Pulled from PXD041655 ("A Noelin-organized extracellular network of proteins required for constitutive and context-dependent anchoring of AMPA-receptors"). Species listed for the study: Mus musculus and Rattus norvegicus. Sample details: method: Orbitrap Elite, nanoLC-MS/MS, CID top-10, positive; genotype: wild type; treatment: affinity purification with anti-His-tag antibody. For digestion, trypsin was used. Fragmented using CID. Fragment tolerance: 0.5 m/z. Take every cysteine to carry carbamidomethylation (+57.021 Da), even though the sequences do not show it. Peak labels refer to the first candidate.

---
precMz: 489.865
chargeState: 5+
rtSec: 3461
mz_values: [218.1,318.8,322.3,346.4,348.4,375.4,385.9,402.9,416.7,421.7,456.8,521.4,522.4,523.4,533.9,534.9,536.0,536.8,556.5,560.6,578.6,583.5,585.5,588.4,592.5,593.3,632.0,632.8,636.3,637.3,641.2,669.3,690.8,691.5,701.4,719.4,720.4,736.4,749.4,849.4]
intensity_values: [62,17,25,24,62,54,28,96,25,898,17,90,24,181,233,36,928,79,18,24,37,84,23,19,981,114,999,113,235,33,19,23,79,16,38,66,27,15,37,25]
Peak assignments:
218.1	y2
348.4	y6^2+
533.9	y9^2+
632.0	y11^2+
421.7	y11^3+
536.0	b9^2+
592.5	b10^2+
523.4	y14-18^3+
583.5	y10^2+ or b10-18^2+
Hits: {"AKM(ox)DELRPLIPVLEEYKADAK": "90%"}
Mods: oxidation on M3 | Intensity explained: 75% | Cleavages seen: 5 of 20 | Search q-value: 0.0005 | Order not shown by the fragments: A1-L9, P11-V12, L13-E15, Y16-D19, A20-K21